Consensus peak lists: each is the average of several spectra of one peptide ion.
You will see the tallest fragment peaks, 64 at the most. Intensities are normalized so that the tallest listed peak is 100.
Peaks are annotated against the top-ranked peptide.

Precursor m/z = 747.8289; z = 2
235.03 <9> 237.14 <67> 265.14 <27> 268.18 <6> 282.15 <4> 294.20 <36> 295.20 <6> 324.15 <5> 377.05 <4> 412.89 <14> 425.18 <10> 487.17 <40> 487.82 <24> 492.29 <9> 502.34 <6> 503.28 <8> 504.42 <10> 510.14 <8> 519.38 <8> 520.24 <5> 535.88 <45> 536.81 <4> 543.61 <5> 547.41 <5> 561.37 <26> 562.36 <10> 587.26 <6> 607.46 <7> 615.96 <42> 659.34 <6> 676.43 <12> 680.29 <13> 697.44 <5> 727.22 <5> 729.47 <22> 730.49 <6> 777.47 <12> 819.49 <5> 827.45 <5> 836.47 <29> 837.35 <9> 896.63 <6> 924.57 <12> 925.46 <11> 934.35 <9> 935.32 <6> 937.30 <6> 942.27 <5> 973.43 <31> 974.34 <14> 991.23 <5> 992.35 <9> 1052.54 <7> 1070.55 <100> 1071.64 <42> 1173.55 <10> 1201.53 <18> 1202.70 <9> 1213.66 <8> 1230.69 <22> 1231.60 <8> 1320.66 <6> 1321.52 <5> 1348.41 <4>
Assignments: y2 +FK = 294.20, y4 +PL = 504.42, y5 +G = 561.37, y6 +D = 676.43, y7 +C[Carbamidomethyl] = 836.47, y8 +H = 973.43, y9 +P = 1070.55, y9^2+ = 535.88, y10 +C[Carbamidomethyl] = 1230.69, y10^2+ = 615.96, y11^2+ +Y = 697.44, b2 +TY = 265.14, b3 +C[Carbamidomethyl] = 425.18, b7 = 934.35, b8 +G = 991.23, b10 +PL = 1201.53, y9-H2O = 1052.54, a2 = 237.14, a10 = 1173.55, a11 = 1320.66, y8^2+ or b8-H2O^2+ = 487.17, y5 isotope = 562.36, y7 isotope = 837.35, b7 isotope = 935.32, y8 isotope = 974.34, y9 isotope = 1071.64, b10 isotope = 1202.70, y10 isotope = 1231.60
Leading candidate: TYC[Carbamidomethyl]PHC[Carbamidomethyl]DGPLFK
Posterior probability: 99%
Elemental formula: C66H95N17O19S2
Calculated mass: 1493.6432 Da
Share of listed intensity explained: 70%
Backbone bonds with an ion: 9 of 11
Species: Escherichia coli
Order taken from the database: P9-L10, F11-K12

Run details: Organism of origin: Escherichia coli. Fragmentation was done with HCD. Expect fragment mass errors of up to 0.5 m/z.